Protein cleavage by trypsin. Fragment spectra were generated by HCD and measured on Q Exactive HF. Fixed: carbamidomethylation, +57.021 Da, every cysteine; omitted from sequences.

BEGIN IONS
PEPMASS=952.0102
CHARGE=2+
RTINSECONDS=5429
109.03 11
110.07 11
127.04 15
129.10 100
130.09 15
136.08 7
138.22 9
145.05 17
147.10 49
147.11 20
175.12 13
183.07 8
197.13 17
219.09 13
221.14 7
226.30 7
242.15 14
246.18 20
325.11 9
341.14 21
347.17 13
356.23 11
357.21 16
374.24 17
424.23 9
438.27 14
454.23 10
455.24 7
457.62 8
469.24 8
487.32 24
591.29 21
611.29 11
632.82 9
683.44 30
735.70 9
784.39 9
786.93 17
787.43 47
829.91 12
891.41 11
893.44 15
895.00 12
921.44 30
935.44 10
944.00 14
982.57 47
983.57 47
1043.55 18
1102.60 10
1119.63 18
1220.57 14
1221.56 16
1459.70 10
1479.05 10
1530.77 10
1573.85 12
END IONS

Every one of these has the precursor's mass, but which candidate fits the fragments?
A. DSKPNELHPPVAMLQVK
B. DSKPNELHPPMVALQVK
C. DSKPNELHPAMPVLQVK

Option: C; peptide: DSKPNELHPAMPVLQVK. Compare the matched b and y ions: 9 for A, 9 for B and 11 for C.

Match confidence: near certain
Ions assigned:
110.07,H immonium
129.10,y1-H2O
130.09,y1-NH3
147.11,y1
246.18,y2
341.14,internal PNE
356.23,y3-H2O
357.21,y3-NH3
374.24,y3
438.27,internal PVLQ
454.23,internal PNEL
469.24,internal KPNE
487.32,y4
591.29,internal PNELH
683.44,y6
784.39,b7
786.93,y14++
893.44,a8
921.44,b8
982.57,y9
983.57,y9 isotope
1102.60,y10-NH3
1119.63,y10
1220.57,b11
1221.56,b11 isotope